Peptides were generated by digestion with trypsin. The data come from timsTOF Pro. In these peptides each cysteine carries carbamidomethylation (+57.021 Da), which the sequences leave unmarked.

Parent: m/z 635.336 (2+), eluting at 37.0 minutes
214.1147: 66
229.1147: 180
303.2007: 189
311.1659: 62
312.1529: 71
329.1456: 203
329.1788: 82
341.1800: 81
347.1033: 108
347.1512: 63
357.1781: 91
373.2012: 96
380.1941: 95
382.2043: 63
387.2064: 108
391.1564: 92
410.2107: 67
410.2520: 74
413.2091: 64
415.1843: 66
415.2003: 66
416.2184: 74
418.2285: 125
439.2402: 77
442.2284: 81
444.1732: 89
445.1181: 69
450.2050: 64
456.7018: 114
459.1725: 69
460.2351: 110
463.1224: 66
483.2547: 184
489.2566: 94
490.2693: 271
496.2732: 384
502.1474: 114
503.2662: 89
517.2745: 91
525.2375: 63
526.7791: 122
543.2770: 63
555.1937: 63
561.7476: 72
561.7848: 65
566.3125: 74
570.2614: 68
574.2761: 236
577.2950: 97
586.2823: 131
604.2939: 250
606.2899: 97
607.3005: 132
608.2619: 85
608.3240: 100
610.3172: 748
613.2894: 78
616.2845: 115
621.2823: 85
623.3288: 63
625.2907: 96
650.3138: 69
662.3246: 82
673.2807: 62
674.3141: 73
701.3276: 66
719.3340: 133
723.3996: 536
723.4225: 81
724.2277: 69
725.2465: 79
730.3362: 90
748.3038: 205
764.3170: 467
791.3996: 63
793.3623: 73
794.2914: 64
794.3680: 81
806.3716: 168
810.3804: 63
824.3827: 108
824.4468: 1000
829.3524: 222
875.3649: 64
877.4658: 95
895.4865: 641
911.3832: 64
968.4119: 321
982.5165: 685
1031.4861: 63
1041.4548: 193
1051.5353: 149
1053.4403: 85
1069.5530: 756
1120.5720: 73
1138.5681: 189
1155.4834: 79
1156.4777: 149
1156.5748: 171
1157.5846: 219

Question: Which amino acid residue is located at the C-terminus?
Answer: That is lysine (K).

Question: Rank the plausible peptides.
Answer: LSSSATLNSYVK (99%)

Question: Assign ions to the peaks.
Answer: 329.18 -> int. TLN | 357.18 -> b4-H2O | 439.24 -> y8-H2O^2 | 496.27 -> y4 | 610.32 -> y5 | 723.40 -> y6 | 824.45 -> y7 | 877.47 -> y8-H2O | 895.49 -> y8 | 982.52 -> y9 | 1051.54 -> y10-H2O | 1069.55 -> y10 | 1138.57 -> y11-H2O | 1156.57 -> y11 | 1157.58 -> y11+i
Probable co-eluting peptide: IDAGFCDADGVK, charge 2, m/z 634.28; its peaks: 303.20 -> y3 | 418.23 -> y4 | 604.29 -> y6 | 764.32 -> y7 | 911.38 -> y8 | 968.41 -> y9